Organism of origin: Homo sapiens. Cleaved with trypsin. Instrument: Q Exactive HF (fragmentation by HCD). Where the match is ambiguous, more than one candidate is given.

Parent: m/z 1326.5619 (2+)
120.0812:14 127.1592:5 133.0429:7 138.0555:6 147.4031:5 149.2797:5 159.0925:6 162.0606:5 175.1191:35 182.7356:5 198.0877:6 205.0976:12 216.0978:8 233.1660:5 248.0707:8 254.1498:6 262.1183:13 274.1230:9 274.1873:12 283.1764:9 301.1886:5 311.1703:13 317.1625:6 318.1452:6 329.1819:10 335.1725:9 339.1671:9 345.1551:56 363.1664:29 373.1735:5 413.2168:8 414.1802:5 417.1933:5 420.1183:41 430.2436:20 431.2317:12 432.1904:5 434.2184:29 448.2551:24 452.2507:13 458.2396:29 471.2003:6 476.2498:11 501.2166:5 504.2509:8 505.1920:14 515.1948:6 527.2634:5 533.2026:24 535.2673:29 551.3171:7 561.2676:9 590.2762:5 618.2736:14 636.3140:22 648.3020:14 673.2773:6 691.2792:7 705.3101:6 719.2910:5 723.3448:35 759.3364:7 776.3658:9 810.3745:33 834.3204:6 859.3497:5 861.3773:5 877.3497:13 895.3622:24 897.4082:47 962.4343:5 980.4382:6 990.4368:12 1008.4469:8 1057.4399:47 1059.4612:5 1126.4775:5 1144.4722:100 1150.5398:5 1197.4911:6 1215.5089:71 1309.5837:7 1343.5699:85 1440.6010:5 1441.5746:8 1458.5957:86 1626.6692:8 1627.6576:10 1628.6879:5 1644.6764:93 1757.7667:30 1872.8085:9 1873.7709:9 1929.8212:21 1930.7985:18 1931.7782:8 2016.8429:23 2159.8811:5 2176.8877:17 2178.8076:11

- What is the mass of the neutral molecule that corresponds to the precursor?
  Mass (neutral) 2651.109 Da, computed as (m/z − 1.00728) × 2.

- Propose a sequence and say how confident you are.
  FGGTIC(+57.02)SGDIWDQASC(+57.02)SSSTTC(+57.02)VR (prob. 0.99)

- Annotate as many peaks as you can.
  * 120.0812 = immonium F
* 133.0429 = immonium C(cam)
* 159.0925 = immonium W
* 175.1191 = y1
* 198.0877 = int. GGT-H2O
* 205.0976 = b2
* 216.0978 = int. GGT
* 248.0707 = int. C(+57.02)S
* 262.1183 = b3
* 274.1230 = int. IC(+57.02)
* 274.1873 = y2
* 329.1819 = int. GGTI
* 335.1725 = a4
* 345.1551 = b4-H2O
* 363.1664 = b4
* 373.1735 = int. SGDI
* 417.1933 = y3-NH3
* 420.1183 = int. C(+57.02)SGD
* 432.1904 = int. GTIC(+57.02)
* 434.2184 = y3
* 448.2551 = a5
* 458.2396 = b5-H2O
* 476.2498 = b5
* 535.2673 = y4
* 618.2736 = b6-H2O
* 636.3140 = y5
* 705.3101 = b7-H2O
* 723.3448 = y6
* 810.3745 = y7
* 877.3497 = b9-H2O
* 895.3622 = b9
* 897.4082 = y8
* 990.4368 = b10-H2O
* 1008.4469 = b10
* 1057.4399 = y9
* 1144.4722 = y10
* 1197.4911 = y11-H2O
* 1215.5089 = y11
* 1343.5699 = y12
* 1441.5746 = y13-NH3
* 1458.5957 = y13
* 1626.6692 = y14-H2O
* 1627.6576 = y14-NH3
* 1644.6764 = y14
* 1757.7667 = y15
* 1929.8212 = y17
* 2176.8877 = y19

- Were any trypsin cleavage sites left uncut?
  No missed cleavages.

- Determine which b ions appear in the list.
  b2, b3, b4, b5, b9 and b10.